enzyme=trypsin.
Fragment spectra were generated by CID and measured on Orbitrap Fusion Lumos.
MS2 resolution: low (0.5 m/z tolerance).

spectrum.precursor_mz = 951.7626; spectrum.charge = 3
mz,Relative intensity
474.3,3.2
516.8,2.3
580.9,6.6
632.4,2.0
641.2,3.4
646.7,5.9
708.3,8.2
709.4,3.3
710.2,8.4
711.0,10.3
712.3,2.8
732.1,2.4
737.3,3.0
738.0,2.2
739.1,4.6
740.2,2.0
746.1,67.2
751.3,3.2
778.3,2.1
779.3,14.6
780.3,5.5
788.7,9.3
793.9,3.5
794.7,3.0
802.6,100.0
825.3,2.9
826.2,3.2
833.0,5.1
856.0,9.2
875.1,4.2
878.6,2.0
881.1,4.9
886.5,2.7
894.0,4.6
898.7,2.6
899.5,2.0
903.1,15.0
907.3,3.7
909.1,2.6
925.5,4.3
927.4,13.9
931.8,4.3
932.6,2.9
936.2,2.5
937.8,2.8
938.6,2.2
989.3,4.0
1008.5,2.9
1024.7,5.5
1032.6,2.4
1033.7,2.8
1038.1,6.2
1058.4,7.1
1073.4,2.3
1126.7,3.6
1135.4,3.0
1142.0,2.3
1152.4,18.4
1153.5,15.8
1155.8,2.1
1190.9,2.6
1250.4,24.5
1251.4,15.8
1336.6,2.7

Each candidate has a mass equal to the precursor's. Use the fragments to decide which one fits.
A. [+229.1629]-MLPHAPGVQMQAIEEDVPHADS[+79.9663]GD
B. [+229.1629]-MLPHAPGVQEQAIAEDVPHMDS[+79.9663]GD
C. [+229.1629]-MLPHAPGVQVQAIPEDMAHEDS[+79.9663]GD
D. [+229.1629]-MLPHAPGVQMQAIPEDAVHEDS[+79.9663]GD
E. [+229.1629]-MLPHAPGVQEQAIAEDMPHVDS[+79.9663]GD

Select D ([+229.1629]-MLPHAPGVQMQAIPEDAVHEDS[+79.9663]GD). Matched b and y fragment ions: 19 for A, 14 for B, 15 for C, 23 for D and 14 for E.

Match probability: 0.99
Fragment annotation:
739.1 → y6
909.1 → y8
1250.4 → y11
1038.1 → y19(2+)
1073.4 → y20(2+)
474.3 → b2
708.3 → b4
779.3 → b5
1032.6 → b8
710.2 → b11(2+)
746.1 → b12(2+)
802.6 → b13(2+)
1008.5 → b17(2+)
1126.7 → b19(2+)
641.2 → y6-98
1135.4 → y10-18
1152.4 → y11-98
1336.6 → y13-98
856.0 → b22-98(3+)
709.4 → b4 M+1
780.3 → b5 M+1
1251.4 → y11 M+1